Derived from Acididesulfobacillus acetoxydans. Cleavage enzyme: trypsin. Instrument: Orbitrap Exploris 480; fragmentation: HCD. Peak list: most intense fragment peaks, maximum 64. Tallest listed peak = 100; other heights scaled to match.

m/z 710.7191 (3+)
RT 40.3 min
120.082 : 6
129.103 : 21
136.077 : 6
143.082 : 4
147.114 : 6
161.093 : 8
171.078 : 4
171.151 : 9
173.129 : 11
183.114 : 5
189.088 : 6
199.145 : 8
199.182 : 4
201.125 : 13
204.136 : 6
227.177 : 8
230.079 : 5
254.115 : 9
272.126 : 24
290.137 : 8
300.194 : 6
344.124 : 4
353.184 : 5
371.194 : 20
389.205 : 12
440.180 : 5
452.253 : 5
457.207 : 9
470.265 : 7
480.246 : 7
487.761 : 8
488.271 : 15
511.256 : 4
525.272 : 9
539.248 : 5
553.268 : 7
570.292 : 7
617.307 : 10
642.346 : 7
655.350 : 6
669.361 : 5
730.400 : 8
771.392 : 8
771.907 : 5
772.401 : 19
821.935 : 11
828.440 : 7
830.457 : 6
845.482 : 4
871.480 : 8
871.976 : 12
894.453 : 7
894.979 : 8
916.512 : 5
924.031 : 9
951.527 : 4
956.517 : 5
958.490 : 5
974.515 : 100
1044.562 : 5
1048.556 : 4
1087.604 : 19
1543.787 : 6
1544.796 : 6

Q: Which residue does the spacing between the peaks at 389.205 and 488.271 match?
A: The gap is 99.066, which matches valine (V), residue mass 99.068.

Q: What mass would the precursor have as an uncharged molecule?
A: First m/z − 1.00728, then × 3: 2129.135 Da.

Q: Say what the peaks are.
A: 120.082 -> F immonium, 129.103 -> y1-H2O+, 147.114 -> y1+, 161.093 -> a2+, 171.078 -> b2-H2O+, 171.151 -> internal-VV-CO, 173.129 -> internal-TV-CO, 183.114 -> internal-TV-H2O, 189.088 -> b2+, 199.145 -> internal-VV, 199.182 -> internal-LL-CO, 201.125 -> internal-TV, 204.136 -> y2+, 227.177 -> internal-LL, 230.079 -> internal-DN, 272.126 -> b3-H2O+, 290.137 -> b3+, 300.194 -> internal-TVV, 344.124 -> internal-GGDN, 371.194 -> b4-H2O+, 389.205 -> b4+, 470.265 -> b5-H2O+, 480.246 -> y4+, 487.761 -> y8++, 488.271 -> b5+, 617.307 -> y5+, 642.346 -> internal-PFLHF, 730.400 -> y6+, 771.392 -> internal-PFLHFE, 772.401 -> y14++, 821.935 -> y15++, 871.480 -> y16++, 871.976 -> y16++ isotope, 956.517 -> y8-H2O+, 974.515 -> y8+, 1087.604 -> y9+, 1543.787 -> y14+, 1544.796 -> y14+ isotope

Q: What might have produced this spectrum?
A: {"TSTVVVGGDNLLPFLHFEGK": "very strong"}

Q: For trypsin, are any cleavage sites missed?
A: No, none.